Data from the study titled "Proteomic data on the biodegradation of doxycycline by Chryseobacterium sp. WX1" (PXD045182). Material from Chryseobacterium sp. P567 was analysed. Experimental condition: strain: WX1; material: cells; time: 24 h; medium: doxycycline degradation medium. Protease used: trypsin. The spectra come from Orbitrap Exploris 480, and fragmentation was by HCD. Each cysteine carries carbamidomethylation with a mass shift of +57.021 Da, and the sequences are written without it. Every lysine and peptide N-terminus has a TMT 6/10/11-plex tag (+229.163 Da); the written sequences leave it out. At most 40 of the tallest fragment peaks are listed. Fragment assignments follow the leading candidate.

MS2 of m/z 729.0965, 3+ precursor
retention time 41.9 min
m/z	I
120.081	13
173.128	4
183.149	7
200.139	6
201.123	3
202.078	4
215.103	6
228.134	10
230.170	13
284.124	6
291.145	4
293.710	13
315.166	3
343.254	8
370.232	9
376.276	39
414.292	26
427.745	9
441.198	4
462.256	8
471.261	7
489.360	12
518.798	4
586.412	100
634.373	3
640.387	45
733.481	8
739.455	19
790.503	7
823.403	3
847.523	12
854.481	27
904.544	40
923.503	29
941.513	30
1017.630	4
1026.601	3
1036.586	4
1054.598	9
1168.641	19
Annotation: [(376.276, "y1"), (489.360, "y2"), (586.412, "y3"), (293.710, "y3^2"), (733.481, "y4"), (790.503, "y5"), (847.523, "y6"), (904.544, "y7"), (1017.630, "y8"), (343.254, "b1"), (414.292, "b2"), (640.387, "b4"), (739.455, "b5"), (854.481, "b6"), (941.513, "b7"), (1054.598, "b8"), (1168.641, "b9"), (923.503, "b7-18"), (1036.586, "b8-18"), (1026.601, "a8"), (173.128, "int. SL-28"), (200.139, "int. LN-28"), (201.123, "int. SL"), (215.103, "int. VD"), (228.134, "int. LN"), (315.166, "int. SLN"), (441.198, "int. PEVD"), (120.081, "Imm-F"), (230.170, "intact tag")]
Match: IAPEVDSLNIGGGFPIK, 90%
Mods: only the fixed ones; Molecular formula: C95[13C]8H167N21[15N]2O28; Monoisotopic mass: 2184.2560 Da; Error: +5.3 ppm; Bond coverage: 15 of 16; Order not shown by the fragments: P3-E4